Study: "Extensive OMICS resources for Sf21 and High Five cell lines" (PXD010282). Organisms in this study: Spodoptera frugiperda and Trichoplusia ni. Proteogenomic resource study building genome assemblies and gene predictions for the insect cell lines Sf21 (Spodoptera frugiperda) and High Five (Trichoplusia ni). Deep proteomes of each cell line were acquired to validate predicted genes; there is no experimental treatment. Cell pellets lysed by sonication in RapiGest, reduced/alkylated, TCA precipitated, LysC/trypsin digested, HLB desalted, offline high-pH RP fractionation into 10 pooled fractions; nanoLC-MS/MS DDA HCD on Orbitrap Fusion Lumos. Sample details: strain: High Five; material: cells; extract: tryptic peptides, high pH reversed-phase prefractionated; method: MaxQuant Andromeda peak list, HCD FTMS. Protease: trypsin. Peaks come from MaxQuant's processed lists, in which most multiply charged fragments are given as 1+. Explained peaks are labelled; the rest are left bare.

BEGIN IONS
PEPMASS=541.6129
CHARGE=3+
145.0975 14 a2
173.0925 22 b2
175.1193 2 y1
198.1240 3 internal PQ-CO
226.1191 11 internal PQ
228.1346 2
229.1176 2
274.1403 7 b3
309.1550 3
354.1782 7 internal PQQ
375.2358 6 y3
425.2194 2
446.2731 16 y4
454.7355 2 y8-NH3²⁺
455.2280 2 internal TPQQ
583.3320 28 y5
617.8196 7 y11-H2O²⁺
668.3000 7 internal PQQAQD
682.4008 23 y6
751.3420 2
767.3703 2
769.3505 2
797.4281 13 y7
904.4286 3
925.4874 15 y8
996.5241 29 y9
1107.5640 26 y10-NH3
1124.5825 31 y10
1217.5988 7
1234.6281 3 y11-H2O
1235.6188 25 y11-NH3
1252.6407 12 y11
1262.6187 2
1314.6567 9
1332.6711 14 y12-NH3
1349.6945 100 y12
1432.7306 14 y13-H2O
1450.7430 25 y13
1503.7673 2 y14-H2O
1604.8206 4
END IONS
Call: TATPQQAQDVHASLR
Estimated confidence: 99%
Close rivals: none
PTMs: none
Error: -0.2 ppm
Bond coverage: 12 of 14
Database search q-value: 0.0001
Observed mass: 1621.817 Da
Residues the ladder does not order: T1-A2, S13-L14